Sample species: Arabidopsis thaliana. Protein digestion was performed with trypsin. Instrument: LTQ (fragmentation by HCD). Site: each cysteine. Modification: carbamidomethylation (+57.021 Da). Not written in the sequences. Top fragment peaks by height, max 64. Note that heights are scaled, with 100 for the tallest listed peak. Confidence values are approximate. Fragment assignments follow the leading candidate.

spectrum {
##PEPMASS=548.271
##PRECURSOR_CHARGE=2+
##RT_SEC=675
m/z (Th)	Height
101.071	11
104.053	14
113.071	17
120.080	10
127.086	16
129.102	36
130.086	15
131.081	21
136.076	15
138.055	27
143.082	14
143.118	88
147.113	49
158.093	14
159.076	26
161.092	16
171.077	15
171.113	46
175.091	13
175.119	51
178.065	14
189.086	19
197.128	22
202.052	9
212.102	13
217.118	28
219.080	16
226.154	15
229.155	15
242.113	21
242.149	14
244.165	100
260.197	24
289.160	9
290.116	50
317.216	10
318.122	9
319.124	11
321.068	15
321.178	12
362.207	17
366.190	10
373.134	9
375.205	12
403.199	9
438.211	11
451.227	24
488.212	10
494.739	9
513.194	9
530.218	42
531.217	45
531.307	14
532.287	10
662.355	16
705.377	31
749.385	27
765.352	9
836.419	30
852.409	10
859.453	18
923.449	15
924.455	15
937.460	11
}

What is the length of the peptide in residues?
It has 11 residues.

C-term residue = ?
Lysine, written K.

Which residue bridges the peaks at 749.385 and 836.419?
The separation is 87.034, consistent with serine (S) at residue mass 87.032.

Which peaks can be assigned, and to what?
y2 244.17
y1 147.11
y1-H2O 129.10
y8 836.42
y7 749.39
b2 159.08
a2 131.08
b3-H2O 242.11
y6 662.36
y2-H2O 226.15
y1-NH3 130.09
imm. M 104.05
y9 937.46
y7-H2O(2+) 366.19

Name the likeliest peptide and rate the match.
ASTSSMTSVPK
Match probability: 0.99

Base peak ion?
Ion: y2. m/z: 244.165. Corresponds to the last 2 residues (PK), charge 1+.

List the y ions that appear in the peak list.
y1, y2, y6, y7, y8 and y9.

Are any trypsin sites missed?
No, none.